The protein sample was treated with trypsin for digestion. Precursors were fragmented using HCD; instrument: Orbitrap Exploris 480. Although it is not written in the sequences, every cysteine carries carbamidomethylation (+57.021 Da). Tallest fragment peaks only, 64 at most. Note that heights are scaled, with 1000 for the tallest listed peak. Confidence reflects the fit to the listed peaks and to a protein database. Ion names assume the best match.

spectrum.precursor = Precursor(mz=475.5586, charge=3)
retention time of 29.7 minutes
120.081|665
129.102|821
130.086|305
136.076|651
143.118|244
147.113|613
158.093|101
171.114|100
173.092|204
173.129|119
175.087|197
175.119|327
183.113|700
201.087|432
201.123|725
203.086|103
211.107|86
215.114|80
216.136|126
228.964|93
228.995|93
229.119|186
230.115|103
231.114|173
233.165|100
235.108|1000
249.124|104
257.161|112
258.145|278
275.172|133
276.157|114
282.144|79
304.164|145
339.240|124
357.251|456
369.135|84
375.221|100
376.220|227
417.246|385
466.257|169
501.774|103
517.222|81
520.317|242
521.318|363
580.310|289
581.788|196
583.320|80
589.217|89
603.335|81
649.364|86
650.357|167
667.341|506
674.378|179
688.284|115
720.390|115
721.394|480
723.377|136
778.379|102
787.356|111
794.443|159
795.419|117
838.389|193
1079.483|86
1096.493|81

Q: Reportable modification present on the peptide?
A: None.

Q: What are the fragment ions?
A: 120.081 -> immonium F | 129.102 -> y(1)-H2O | 130.086 -> y(1)-NH3 | 136.076 -> immonium Y | 147.113 -> y(1) | 235.108 -> a(2) | 257.161 -> y(2)-H2O | 258.145 -> y(2)-NH3 | 275.172 -> y(2) | 369.135 -> int. CAH | 376.220 -> y(3) | 466.257 -> y(8) 2+ | 501.774 -> y(9) 2+ | 581.788 -> y(10) 2+ | 720.390 -> y(6)-NH3 | 794.443 -> y(7)

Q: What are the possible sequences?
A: DFCAHGYVVTQK
Certainty: almost certain